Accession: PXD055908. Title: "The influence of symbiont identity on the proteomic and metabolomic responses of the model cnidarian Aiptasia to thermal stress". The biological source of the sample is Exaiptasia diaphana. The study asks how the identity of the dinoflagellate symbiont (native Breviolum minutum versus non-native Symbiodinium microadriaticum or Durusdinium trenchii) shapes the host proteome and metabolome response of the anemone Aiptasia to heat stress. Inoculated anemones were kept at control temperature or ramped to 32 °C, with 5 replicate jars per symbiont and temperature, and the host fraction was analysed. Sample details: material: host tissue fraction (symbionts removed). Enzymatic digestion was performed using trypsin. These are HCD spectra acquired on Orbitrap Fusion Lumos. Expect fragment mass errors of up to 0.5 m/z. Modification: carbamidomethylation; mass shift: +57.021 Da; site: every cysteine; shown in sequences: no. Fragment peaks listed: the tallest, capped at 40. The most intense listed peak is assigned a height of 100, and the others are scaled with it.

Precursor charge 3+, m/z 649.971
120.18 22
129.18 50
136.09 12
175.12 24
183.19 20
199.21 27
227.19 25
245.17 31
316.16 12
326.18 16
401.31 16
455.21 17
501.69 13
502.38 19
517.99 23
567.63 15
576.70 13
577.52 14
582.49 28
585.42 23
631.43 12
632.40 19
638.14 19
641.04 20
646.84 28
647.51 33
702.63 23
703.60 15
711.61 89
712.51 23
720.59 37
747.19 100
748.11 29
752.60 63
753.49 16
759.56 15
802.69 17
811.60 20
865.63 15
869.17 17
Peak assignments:
  175.12 y1
  401.31 y3
  759.56 y6
  501.69 y8^2
  752.60 y12^2
  865.63 y14^2
  577.52 y14^3
  316.16 b3
  120.18 imm. F
Peptide matches:
#1 FAPEPEM(+15.99)EEIETKPER	fairly high
PTMs: oxidation on M7
Formula: C84H130N20O31S
Theoretical neutral mass: 1946.8932 Da
Cleavages seen: 7 of 15
Source protein: PDZ domain-containing protein (A0A913YDQ7)
Protein's organism: Exaiptasia diaphana
Neutral mass: 1946.891 Da